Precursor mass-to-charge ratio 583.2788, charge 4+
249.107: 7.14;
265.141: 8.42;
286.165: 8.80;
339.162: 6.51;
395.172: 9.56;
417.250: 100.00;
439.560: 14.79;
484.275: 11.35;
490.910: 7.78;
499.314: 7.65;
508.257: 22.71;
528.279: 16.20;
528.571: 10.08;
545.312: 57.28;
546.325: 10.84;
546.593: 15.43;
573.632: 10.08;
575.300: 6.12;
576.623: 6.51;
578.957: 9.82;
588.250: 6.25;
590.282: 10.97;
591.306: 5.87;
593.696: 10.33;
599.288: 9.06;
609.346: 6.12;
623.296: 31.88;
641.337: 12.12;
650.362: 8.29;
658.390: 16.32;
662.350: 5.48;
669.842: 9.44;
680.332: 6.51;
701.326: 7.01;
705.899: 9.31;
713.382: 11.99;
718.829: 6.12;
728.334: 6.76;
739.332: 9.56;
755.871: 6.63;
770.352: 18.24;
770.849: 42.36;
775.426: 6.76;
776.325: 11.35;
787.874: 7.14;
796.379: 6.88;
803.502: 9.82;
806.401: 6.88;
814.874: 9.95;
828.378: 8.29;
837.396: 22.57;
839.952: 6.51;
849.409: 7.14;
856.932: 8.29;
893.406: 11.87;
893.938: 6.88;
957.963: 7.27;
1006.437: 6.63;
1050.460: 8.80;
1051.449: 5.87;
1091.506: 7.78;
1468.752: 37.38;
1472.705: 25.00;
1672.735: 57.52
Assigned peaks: 417.250 -> y3 | 545.312 -> y4 | 658.390 -> y5 | 395.172 -> b4 | 508.257 -> b5 | 623.296 -> b6 | 599.288 -> b11++ | 1672.735 -> b16 | 893.406 -> b17++ | 528.279 -> y4-NH3 | 590.282 -> b11-H2O++ | 770.352 -> b15-H2O++ | 770.849 -> b15-NH3++ | 575.300 -> internal PTGRY
Likeliest peptide: AEHGIDPTGRYTGDSDLQLER (highly likely, 90%)
Formula: C97H152N30O37
Precursor error: -3.2 ppm
Explained intensity: 46%
Backbone bonds with an ion: 7 of 20
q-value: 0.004
Neutral mass: 2329.086 Da
Termini: one end was not made by the enzyme
Residues whose order the peaks leave open: A1-G4, P7-Y11, T12-D16, L19-R21

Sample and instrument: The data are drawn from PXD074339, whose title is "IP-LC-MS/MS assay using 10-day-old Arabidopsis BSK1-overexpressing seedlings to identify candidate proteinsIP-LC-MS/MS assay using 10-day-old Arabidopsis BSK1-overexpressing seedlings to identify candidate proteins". Source species: Arabidopsis thaliana. The sample: material: seedlings; time: 10 days; extract: anti-GFP immunoprecipitation. Protease: trypsin. The spectra come from timsTOF Pro, and fragmentation was by CID.